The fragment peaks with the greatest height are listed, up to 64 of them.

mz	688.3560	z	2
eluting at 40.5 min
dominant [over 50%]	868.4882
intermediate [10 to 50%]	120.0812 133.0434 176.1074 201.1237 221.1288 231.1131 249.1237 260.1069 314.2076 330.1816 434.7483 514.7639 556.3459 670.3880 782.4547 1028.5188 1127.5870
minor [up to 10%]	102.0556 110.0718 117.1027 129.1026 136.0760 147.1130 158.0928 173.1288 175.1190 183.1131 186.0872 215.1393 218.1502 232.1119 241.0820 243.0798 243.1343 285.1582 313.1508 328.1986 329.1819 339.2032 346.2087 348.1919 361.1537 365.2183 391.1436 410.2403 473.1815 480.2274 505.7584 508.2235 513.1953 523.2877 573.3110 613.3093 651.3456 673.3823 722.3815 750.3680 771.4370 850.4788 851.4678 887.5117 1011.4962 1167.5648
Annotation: y1 +K 147.1130 | y2 +A 218.1502 | y3 +Q 346.2087 | y5 +PI 556.3459 | y6 +N 670.3880 | y7 +T 771.4370 | y8 +P 868.4882 | y8++ 434.7483 | y9 +C[+57.0215] 1028.5188 | y9++ 514.7639 | y10 +V 1127.5870 | b2 +FT 249.1237 | b3 +V 348.1919 | b4 +C[+57.0215] 508.2235 | y1-H2O 129.1026 | y2-NH3 201.1237 | y3-H2O 328.1986 | y3-NH3 329.1819 | y8-H2O 850.4788 | y8-NH3 851.4678 | y9-NH3 1011.4962 | y9-H2O++ 505.7584 | b2-H2O 231.1131 | b3-H2O 330.1816 | a2 221.1288 | a4 480.2274 | internal VC[+57.0215]-CO 232.1119 | internal VC[+57.0215] 260.1069 | internal PTN 313.1508 | internal PIQ 339.2032 | internal TVC[+57.0215] 361.1537 | internal PIQA 410.2403 | internal C[+57.0215]PTN 473.1815 | internal PTNPI 523.2877 | internal PTNPIQ 651.3456 | imm F 120.0812 | imm C(cam) 133.0434
First choice: FTVC[+57.0215]PTNPIQAK
Posterior probability: 0.99
Chemical formula: C61H98N16O18S | Calculated mass: 1374.6966 Da | Backbone bonds with an ion: 9 of 11 | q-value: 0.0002 | Precursor neutral mass: 1374.697 Da

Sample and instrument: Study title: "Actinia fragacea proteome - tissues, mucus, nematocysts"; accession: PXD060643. The sample material stems from Actinia fragacea. Sample conditions: extract: SDT buffer protein extract, trypsin digest. The proteins were cleaved with trypsin. The measurements used Q Exactive HF as the mass spectrometer and HCD for fragmentation.